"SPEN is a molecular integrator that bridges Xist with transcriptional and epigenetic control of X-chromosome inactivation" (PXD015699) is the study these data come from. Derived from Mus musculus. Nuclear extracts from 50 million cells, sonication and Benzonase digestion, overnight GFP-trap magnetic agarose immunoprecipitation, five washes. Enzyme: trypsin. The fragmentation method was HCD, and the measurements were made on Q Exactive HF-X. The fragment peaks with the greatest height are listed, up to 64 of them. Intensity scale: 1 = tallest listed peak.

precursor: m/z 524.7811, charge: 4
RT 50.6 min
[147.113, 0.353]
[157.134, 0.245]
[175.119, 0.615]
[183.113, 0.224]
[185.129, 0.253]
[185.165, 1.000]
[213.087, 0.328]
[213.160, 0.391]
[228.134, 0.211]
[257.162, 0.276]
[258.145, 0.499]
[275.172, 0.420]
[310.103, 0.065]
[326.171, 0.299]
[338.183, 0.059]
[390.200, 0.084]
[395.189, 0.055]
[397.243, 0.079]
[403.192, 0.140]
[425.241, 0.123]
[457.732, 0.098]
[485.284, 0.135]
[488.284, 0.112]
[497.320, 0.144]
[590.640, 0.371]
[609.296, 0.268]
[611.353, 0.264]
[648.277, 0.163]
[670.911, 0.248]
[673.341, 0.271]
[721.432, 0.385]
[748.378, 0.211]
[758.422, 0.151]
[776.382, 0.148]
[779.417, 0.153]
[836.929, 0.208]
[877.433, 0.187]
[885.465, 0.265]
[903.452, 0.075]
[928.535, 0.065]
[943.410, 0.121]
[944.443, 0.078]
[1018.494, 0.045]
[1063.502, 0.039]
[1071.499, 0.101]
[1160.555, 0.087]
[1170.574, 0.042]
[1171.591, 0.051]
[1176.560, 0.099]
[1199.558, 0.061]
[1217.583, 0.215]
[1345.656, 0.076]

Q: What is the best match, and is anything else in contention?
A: VLNPDLVKGPWTKEEDQK
Conf.: 0.99

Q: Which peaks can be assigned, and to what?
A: y1 at 147.113, a2 at 185.165, internal-PD at 213.087, b2 at 213.160, internal-LN at 228.134, y2-H2O at 257.162, y2-NH3 at 258.145, y2 at 275.172, internal-PDL at 326.171, y3 at 390.200, internal-PDLV at 425.241, y15+++ at 590.640, y10++ at 609.296, y5 at 648.277, y11++ at 673.341, y6 at 776.382, y13++ at 779.417, y14++ at 836.929, y7 at 877.433, y15++ at 885.465, y8 at 1063.502, y9 at 1160.555, y10-H2O at 1199.558, y10 at 1217.583, y11 at 1345.656

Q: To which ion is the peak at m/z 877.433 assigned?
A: At m/z 877.433 the ion is y7, which denotes the last 7 residues (TKEEDQK), charge 1+.

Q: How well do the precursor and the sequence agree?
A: The calculated value is m/z 524.7810, and the resulting error is +0.2 ppm.